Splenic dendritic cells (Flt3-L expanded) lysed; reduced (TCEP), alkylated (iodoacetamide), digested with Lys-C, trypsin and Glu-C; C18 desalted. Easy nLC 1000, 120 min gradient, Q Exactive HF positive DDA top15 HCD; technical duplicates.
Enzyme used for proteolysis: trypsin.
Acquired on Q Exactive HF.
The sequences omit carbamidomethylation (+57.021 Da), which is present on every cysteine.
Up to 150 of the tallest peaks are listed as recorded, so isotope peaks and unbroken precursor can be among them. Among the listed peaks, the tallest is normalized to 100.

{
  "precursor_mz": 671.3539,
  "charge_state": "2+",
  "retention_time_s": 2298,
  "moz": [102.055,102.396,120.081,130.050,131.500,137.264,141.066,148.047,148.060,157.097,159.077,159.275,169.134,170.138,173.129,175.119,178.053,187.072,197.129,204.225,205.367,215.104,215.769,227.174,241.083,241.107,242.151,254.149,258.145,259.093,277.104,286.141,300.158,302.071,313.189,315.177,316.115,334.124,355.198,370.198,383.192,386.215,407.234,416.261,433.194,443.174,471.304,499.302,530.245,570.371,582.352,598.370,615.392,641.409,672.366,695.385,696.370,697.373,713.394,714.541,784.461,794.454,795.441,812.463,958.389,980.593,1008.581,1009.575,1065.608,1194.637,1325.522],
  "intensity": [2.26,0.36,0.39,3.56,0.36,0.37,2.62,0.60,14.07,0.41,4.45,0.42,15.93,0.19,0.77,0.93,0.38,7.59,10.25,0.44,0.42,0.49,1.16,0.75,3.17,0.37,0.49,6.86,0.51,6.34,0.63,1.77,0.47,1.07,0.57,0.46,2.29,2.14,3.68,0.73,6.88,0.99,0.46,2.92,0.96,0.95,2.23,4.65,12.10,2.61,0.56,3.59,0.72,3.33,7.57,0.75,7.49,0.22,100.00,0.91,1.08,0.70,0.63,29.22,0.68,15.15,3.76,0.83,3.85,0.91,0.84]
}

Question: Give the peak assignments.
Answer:
* 148.06 = y1+
* 277.10 = y2+
* 334.12 = y3+
* 433.19 = y4+
* 530.25 = y5+
* 315.18 = b3+
* 386.22 = b4+
* 499.30 = b5+
* 598.37 = b6+
* 713.39 = b7+
* 812.46 = b8+
* 1008.58 = b10+
* 1065.61 = b11+
* 1194.64 = b12+
* 130.05 = y1-H2O+
* 259.09 = y2-H2O+
* 316.12 = y3-H2O+
* 695.39 = b7-H2O+
* 696.37 = b7-NH3+
* 794.45 = b8-H2O+
* 795.44 = b8-NH3+
* 471.30 = a5+
* 570.37 = a6+
* 980.59 = a10+
* 141.07 = int TG-H2O
* 157.10 = int VG
* 159.08 = int TG
* 169.13 = int VP-CO
* 187.07 = int GE
* 197.13 = int VP
* 215.10 = int VD
* 242.15 = int GAI
* 254.15 = int PVG
* 286.14 = int VGE
* 383.19 = int PVGE
* 102.06 = Imm-E
* 170.14 = int VP-CO isotope
* 697.37 = b7-NH3+ isotope

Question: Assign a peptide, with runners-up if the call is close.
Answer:
* RTGAIVDVPVGEE, probability 99%